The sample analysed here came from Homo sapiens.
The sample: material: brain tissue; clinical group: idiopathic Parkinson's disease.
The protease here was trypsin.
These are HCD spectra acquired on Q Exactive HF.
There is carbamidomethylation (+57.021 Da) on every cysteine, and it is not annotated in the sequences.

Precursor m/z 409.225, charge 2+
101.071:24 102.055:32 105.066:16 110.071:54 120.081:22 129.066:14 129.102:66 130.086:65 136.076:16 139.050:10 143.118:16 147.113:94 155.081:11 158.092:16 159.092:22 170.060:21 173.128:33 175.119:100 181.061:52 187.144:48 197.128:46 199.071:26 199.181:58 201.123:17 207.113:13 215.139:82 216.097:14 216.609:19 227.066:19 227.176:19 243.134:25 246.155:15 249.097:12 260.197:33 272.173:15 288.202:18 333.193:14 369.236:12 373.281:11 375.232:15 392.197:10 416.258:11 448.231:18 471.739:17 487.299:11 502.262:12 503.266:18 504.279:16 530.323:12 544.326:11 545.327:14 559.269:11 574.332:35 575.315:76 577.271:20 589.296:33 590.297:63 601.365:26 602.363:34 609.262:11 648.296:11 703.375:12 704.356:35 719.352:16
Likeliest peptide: LEAELSR
Probability correct: 90%
Share of listed intensity explained: 23% | Neutral mass: 816.435 Da
Annotated peaks:
immonium E 102.055
y1-NH3 158.092
y1 175.119
a2 215.139
b2 243.134
y3 375.232
y4 504.279
y5 575.315
y6 704.356